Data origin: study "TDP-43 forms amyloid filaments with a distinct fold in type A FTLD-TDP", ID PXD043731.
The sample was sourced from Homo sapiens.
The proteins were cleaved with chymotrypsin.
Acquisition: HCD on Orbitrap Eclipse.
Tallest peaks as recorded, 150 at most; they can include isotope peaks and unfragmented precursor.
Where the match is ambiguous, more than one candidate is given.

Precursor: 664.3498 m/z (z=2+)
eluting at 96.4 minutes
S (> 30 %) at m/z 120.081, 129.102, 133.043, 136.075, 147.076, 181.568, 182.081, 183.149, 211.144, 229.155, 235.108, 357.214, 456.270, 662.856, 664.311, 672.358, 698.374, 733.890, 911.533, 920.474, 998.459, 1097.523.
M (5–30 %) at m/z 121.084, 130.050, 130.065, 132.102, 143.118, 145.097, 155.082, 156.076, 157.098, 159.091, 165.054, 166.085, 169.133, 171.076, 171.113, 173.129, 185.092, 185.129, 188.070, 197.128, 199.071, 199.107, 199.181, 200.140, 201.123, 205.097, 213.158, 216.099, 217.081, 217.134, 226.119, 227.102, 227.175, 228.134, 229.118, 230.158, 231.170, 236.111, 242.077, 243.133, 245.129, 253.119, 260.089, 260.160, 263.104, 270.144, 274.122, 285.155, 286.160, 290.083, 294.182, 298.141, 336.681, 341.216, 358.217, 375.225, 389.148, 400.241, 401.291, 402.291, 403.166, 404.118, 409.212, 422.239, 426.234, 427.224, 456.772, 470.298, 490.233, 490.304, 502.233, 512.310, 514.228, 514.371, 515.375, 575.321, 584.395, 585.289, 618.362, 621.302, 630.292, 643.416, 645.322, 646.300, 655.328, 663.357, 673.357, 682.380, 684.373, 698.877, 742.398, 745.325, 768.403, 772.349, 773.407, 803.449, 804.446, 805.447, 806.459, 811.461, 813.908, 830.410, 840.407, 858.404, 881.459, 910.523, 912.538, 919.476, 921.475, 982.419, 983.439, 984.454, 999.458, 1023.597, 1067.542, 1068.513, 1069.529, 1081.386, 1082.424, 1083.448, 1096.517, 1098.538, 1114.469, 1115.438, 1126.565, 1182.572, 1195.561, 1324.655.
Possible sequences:
* LC[Carbamidomethyl]EVQDIIPIQ (prob. 99%)
Elemental formula: C58H98N14O19S
Monoisotopic mass: 1326.6853 Da
Bonds covered: 9 of 10
Protein match: Rho GTPase-activating protein 35 (ARHGAP35, Q9NRY4)
Position in protein: 874-884
Organism: Homo sapiens
Neutral mass: 1326.685 Da
Termini: one end was not made by the enzyme
Identified fragments: y1-NH3 = 130.050; imm. C(cam) = 133.043; y1 = 147.076; y2-NH3 = 243.133; y2 = 260.160; b2 = 274.122; y3 = 357.214; y3 iso1 = 358.217; b3 = 403.166; y4 = 470.298; b4 = 502.233; b5 = 630.292; b6 = 745.325; a7 = 830.410; b7 = 858.404